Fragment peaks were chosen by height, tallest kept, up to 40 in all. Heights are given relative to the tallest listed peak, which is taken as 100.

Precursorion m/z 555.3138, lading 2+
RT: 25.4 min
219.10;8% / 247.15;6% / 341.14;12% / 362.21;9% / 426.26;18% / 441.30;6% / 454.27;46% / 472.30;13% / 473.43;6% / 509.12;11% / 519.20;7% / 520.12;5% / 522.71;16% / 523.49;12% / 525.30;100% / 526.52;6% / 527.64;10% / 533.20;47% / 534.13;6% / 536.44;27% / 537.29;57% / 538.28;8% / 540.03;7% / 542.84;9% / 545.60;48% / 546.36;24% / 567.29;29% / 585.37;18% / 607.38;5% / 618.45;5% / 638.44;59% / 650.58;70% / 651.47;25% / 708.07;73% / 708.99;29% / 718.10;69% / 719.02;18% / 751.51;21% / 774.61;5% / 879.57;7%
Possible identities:
1) Q[+0.9840]TGAILPPSPK (90%)
Formula: C50H84N12O16 | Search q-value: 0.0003 | Source protein: Lipoamide acyltransferase component of branched-chain alpha-keto acid dehydrogenase complex, mitochondrial (DBT, P11182) | Position in protein: 212-222 | Organism: Homo sapiens | Observed mass: 1108.613 Da | Order not fixed by the main ion series: Q1-T2, G3-A4, P7-K11
Peak identities:
525.30	y(5)
638.44	y(6)
454.27	b(5)-18
567.29	b(6)-18
751.51	y(7)
585.37	b(6)
472.30	b(5)
341.14	b(4)-18
879.57	y(9)

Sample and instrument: The sample material stems from Homo sapiens. Conditions of this sample: strain: HEK293T; material: cells; treatment: bait: MALAT1-targeting guide RNA; method: CARPID proximity labelling, LC-MS/MS. Protease: trypsin. Fragment m/z values are accurate only to about 0.5.